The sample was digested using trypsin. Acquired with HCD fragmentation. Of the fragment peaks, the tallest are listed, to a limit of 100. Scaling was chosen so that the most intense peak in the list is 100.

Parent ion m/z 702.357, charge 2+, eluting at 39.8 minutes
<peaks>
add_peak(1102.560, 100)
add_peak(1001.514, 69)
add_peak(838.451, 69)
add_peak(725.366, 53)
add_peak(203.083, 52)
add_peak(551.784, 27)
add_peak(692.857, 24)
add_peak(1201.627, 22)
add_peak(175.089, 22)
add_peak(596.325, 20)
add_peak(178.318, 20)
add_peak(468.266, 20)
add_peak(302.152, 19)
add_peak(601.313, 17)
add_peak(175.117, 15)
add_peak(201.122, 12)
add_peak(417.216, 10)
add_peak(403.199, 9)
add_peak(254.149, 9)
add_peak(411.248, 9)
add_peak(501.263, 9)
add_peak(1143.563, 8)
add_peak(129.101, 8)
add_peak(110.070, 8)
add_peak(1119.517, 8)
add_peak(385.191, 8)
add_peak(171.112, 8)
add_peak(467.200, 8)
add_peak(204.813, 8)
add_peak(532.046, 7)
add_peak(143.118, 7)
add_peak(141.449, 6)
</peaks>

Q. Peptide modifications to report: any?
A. Negative.

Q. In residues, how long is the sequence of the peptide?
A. Number of residues: 12.

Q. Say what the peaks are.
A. 175.12 y1 +R, 411.25 y3 +HV, 468.27 y4 +G, 596.33 y5 +Q, 725.37 y6 +E, 838.45 y7 +I, 1001.51 y8 +Y, 501.26 y8++, 1102.56 y9 +T, 551.78 y9++, 1201.63 y10 +V, 601.31 y10++, 203.08 b2 +MA, 302.15 b3 +V, 403.20 b4 +T, 385.19 b4-H2O, 175.09 a2, 143.12 internal AV-CO, 171.11 internal AV, 201.12 internal VT, 110.07 immonium H

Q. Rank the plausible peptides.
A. MAVTYIEQGHVR
Confidence in the match: confident